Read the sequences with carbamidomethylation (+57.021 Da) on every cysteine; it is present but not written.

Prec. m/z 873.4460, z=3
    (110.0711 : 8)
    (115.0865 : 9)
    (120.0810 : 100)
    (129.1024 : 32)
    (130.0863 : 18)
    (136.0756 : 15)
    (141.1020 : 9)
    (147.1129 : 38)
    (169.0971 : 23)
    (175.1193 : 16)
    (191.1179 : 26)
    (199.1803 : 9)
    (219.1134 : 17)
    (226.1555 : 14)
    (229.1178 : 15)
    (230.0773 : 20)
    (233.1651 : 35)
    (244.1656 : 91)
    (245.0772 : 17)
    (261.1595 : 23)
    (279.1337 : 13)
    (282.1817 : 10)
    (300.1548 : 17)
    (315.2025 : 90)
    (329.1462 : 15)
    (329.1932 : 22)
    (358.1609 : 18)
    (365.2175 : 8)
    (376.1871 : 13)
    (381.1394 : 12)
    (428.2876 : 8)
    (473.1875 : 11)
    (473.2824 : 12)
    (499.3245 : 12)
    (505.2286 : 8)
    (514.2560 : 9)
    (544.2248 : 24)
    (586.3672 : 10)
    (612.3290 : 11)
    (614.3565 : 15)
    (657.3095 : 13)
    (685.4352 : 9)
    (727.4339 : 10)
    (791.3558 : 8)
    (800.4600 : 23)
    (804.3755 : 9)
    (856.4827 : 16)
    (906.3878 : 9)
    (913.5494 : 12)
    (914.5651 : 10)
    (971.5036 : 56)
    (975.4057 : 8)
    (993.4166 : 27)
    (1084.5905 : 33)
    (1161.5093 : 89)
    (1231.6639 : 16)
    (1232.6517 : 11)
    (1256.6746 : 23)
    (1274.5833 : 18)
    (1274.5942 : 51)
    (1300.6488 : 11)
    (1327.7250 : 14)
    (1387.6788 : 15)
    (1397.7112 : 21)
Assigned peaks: 147.1129 (y1 +K), 244.1656 (y2 +P), 315.2025 (y3 +A), 428.2876 (y4 +I), 499.3245 (y5 +A), 614.3565 (y6 +D), 727.4339 (y7 +L), 856.4827 (y8 +E), 971.5036 (y9 +D), 1084.5905 (y10 +I), 1231.6639 (y11 +F), 219.1134 (b2 +AF), 791.3558 (b7), 906.3878 (b8 +N(+0.98)), 993.4166 (b9 +S), 1161.5093 (b11 +PA), 1274.5942 (b12 +I), 1387.6788 (b13 +I), 129.1024 (y1-H2O), 130.0863 (y1-NH3), 226.1555 (y2-H2O), 1327.7250 (y12-NH3), 975.4057 (b9-H2O), 191.1179 (a2), 141.1020 (int. PA-CO), 169.0971 (int. PA), 229.1178 (int. ID), 233.1651 (int. IF-CO), 245.0772 (int. DE), 261.1595 (int. IF), 282.1817 (int. PAI), 300.1548 (int. LDA), 358.1609 (int. IDE), 376.1871 (int. FID), 473.1875 (int. DELD), 505.2286 (int. FIDE), 120.0810 (immonium F)
Peptide: AFEEADKN(+0.98)SPAIIFIDELDAIAPK - high, 98%
Formula: C119H184N26O40
Theoretical neutral mass: 2617.3163 Da
Precursor mass error: -0.1 ppm
Intensity explained: 73%
Backbone bonds with an ion: 17 of 23
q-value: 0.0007
Residues the ladder does not order: A1-F2, E3-K7, P10-A11

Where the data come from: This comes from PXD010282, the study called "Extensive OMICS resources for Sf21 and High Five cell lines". Species listed for the study: Spodoptera frugiperda and Trichoplusia ni. Sample details: strain: Sf21; material: cells; extract: tryptic peptides, high pH reversed-phase prefractionated; method: MaxQuant Andromeda peak list, HCD FTMS. Enzyme: trypsin. Where isotope peaks gave a fragment's charge, it was converted to its singly charged m/z.